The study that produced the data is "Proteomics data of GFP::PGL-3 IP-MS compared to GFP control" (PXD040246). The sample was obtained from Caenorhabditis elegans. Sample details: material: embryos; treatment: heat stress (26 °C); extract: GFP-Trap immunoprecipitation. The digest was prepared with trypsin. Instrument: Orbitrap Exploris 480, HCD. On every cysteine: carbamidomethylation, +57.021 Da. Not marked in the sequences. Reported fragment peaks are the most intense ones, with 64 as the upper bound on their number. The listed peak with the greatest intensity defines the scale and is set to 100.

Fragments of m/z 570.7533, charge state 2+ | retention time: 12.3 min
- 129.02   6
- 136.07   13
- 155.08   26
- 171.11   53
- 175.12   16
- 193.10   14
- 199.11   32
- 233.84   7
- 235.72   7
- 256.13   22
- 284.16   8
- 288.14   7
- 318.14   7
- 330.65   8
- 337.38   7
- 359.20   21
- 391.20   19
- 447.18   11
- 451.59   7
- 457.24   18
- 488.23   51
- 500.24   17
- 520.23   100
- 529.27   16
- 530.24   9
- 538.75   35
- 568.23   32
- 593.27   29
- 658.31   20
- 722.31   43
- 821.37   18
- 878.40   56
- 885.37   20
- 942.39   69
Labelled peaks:
mz,ion
175.12,y1
359.20,y3
593.27,y5
722.31,y6
885.37,y7
942.39,y8
520.23,y9++
199.11,b2
256.13,b3
488.23,y4-H2O
529.27,y5-CH4SO
658.31,y6-CH4SO
821.37,y7-CH4SO
878.40,y8-CH4SO
171.11,a2
538.75,parent-CH4SO++
155.08,internal PG
318.14,internal PGY
447.18,internal PGYE
136.07,Imm-Y
Suggested sequence: TPGYESM(ox)PSR
Match probability: 99%
Modified residues: oxidation on M7
Calculated monoisotopic mass: 1139.4917 Da
Explained intensity: 80%
Bonds covered: 7 of 9
Organism: Caenorhabditis elegans
Residues whose order the peaks leave open: S6-M7, P8-S9